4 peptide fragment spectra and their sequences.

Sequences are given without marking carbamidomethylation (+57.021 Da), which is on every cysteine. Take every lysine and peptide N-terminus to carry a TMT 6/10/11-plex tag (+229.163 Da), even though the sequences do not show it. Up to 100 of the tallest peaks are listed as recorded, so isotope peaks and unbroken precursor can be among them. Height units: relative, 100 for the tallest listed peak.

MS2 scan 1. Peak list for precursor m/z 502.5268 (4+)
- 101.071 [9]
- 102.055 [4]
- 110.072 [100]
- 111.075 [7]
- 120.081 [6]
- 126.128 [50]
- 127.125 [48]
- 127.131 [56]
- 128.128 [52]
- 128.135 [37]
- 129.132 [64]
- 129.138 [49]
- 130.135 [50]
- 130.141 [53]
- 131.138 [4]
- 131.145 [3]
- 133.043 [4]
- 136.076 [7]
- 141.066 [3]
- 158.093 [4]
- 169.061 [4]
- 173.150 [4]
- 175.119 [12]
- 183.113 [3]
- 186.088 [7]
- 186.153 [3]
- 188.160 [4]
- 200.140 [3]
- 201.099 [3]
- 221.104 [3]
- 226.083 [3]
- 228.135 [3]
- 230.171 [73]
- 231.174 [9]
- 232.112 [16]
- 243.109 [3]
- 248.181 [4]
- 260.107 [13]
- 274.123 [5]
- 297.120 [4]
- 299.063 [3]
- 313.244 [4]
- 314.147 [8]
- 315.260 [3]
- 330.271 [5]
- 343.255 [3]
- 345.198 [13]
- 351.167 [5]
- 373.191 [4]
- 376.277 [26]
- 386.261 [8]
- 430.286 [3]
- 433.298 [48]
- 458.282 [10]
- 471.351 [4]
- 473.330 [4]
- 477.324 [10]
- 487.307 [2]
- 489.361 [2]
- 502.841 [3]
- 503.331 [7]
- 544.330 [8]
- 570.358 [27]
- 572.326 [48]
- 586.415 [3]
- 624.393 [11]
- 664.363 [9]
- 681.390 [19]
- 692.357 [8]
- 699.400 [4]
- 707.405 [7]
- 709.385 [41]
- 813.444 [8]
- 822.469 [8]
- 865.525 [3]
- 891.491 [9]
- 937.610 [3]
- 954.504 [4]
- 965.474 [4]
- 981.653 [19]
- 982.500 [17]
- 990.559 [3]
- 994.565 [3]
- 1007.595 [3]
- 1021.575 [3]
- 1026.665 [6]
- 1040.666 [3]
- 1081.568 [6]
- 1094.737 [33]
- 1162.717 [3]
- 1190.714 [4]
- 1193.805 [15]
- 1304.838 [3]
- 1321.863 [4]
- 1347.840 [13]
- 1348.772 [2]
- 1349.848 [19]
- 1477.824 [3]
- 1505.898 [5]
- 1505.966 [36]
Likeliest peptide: DLNHICVINEHGK - very high
Matched peaks: {"102.055": "imm. E", "110.072": "imm. H", "111.075": "imm. H M+1", "126.128": "reporter", "127.125": "reporter", "127.131": "reporter", "128.128": "reporter", "128.135": "reporter", "129.132": "reporter", "129.138": "reporter", "130.135": "reporter", "130.141": "reporter", "131.138": "reporter", "131.145": "reporter", "133.043": "imm. C(cam)", "200.140": "internal LN-CO", "228.135": "internal LN", "230.171": "cleaved tag", "231.174": "cleaved tag M+1", "232.112": "internal CV-CO", "260.107": "internal CV", "274.123": "internal IC", "345.198": "b1", "373.191": "internal ICV", "376.277": "y1", "430.286": "a2", "433.298": "y2", "458.282": "b2", "544.330": "a3", "570.358": "y3", "572.326": "b3", "681.390": "y4-H2O", "692.357": "b4-NH3", "699.400": "y4", "709.385": "b4", "813.444": "y5", "822.469": "b5", "954.504": "a6", "965.474": "b6-NH3", "982.500": "b6", "1007.595": "y7-H2O", "1081.568": "b7"}

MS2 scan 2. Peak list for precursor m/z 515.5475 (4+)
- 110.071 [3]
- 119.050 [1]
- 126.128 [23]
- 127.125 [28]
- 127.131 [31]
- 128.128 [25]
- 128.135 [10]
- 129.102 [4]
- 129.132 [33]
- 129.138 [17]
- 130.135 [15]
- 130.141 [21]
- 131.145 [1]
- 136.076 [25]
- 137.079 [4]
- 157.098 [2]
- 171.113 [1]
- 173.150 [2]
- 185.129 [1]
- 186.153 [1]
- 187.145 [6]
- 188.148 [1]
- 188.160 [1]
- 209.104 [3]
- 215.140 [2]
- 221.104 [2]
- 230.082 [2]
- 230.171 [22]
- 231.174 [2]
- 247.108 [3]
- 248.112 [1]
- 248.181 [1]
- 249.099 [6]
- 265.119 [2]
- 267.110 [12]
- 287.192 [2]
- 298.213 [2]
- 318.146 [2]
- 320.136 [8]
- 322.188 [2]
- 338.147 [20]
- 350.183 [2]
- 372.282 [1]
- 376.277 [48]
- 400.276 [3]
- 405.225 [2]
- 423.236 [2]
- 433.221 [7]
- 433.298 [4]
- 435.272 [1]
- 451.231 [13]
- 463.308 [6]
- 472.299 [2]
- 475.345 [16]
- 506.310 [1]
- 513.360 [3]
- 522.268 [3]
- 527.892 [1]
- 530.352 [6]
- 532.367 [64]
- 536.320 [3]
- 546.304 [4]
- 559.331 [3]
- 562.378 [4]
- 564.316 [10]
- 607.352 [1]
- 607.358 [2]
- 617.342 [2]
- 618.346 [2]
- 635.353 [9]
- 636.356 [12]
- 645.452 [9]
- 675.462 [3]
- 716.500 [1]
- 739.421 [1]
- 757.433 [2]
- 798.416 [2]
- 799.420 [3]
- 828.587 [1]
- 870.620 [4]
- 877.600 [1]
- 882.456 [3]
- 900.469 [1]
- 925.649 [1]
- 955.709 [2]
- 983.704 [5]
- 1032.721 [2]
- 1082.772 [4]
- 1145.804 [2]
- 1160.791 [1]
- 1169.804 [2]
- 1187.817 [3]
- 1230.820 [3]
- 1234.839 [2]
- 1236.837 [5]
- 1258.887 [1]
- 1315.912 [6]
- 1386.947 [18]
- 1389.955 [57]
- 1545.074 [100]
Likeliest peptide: LESPTVSTLTPSSPGK - high
Matched peaks: {"126.128": "reporter", "127.125": "reporter", "127.131": "reporter", "128.128": "reporter", "128.135": "reporter", "129.132": "reporter", "129.138": "reporter", "130.135": "reporter", "130.141": "reporter", "131.145": "reporter", "230.171": "cleaved tag", "231.174": "cleaved tag M+1", "376.277": "y1", "433.298": "y2", "472.299": "b2", "530.352": "y3", "559.331": "b3", "739.421": "b5-H2O", "757.433": "b5"}

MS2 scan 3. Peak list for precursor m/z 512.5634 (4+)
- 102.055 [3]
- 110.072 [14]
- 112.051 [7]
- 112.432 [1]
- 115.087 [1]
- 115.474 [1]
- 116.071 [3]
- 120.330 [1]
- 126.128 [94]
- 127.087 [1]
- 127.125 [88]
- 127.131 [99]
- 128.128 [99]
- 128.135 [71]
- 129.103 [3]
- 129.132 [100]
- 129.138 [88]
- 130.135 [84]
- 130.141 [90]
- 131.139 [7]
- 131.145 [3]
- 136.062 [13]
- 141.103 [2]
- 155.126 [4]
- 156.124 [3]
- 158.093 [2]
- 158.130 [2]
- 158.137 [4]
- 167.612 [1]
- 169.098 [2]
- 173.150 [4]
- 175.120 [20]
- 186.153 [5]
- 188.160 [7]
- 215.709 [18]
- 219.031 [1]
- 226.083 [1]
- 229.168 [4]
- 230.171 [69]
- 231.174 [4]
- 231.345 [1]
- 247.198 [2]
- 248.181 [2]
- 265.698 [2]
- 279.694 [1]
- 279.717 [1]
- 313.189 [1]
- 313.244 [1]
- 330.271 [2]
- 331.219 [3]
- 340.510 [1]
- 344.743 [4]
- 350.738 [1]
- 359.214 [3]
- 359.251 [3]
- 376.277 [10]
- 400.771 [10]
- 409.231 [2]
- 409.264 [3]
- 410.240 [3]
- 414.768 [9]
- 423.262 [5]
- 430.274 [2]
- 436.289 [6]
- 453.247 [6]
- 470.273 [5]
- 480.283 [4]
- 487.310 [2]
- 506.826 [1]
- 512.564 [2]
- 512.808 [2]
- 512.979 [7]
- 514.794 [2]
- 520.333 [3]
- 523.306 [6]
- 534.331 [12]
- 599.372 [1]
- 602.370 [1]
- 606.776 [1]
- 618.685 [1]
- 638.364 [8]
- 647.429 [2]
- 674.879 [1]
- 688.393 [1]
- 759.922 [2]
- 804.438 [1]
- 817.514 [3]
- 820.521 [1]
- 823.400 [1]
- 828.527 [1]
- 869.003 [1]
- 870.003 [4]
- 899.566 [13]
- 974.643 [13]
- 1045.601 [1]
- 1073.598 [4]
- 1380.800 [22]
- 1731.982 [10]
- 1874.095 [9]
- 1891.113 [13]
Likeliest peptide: EKENNPSGKK - high
Matched peaks: {"102.055": "imm. E", "126.128": "reporter", "127.125": "reporter", "127.131": "reporter", "128.128": "reporter", "128.135": "reporter", "129.132": "reporter", "129.138": "reporter", "130.135": "reporter", "130.141": "reporter", "131.139": "reporter", "131.145": "reporter", "230.171": "cleaved tag", "231.174": "cleaved tag M+1", "331.219": "a1", "359.214": "b1", "359.251": "y1-NH3", "376.277": "y1", "423.262": "b3²⁺", "480.283": "b4²⁺", "512.564": "parent⁴⁺", "817.514": "a3", "974.643": "y5", "1045.601": "a5", "1073.598": "b5"}

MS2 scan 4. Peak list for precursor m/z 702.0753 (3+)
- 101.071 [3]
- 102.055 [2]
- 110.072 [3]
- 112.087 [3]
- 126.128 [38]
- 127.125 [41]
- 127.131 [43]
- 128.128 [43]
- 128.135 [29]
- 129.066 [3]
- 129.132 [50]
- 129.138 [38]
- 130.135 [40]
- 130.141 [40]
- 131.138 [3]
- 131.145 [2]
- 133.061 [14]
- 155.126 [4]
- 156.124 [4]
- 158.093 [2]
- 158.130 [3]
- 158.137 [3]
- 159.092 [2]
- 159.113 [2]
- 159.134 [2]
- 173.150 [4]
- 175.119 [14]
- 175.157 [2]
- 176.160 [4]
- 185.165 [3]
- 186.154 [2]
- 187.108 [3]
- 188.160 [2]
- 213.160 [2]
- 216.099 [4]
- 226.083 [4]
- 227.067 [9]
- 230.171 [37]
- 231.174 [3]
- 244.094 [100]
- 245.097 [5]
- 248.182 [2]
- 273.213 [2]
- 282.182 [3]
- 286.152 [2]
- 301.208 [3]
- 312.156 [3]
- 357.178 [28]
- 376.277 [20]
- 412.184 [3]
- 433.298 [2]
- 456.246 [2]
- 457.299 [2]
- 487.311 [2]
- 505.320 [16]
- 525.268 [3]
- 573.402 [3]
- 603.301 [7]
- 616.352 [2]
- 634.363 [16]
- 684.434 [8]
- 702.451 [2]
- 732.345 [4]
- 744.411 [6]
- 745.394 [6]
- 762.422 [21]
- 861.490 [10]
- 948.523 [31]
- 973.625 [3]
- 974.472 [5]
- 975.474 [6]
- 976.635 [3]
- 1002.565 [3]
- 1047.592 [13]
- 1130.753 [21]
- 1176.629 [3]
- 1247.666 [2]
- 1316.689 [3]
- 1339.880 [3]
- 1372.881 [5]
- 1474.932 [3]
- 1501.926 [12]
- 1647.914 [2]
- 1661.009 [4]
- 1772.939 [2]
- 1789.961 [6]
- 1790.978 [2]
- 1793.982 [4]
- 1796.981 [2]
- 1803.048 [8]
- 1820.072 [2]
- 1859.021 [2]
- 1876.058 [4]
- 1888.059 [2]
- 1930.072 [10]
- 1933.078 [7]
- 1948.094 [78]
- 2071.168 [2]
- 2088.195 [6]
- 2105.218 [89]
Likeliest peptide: AKKDLEEWNQR - high
Matched peaks: {"101.071": "imm. Q", "102.055": "imm. E", "112.087": "imm. R-NH3", "126.128": "reporter", "127.125": "reporter", "127.131": "reporter", "128.128": "reporter", "128.135": "reporter", "129.132": "reporter", "129.138": "reporter", "130.135": "reporter", "130.141": "reporter", "131.138": "reporter", "131.145": "reporter", "158.093": "y1-NH3", "159.092": "imm. W", "175.119": "y1", "230.171": "cleaved tag", "231.174": "cleaved tag M+1", "273.213": "a1", "286.152": "y2-NH3", "301.208": "b1", "603.301": "y4", "732.345": "y5", "974.472": "y7", "1130.753": "b4", "1372.881": "b6", "1501.926": "b7"}

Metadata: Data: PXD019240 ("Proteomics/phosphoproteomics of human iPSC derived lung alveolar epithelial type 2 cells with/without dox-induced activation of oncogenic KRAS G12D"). The analysed material came from Homo sapiens. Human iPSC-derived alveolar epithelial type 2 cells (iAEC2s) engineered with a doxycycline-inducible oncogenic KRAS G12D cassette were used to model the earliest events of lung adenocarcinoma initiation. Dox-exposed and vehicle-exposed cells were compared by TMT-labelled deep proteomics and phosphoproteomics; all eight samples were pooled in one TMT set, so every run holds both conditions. The proteins were cleaved with trypsin. Data were collected on Q Exactive HF-X. Fragment peaks have been charge-reduced to 1+ wherever their charge could be determined.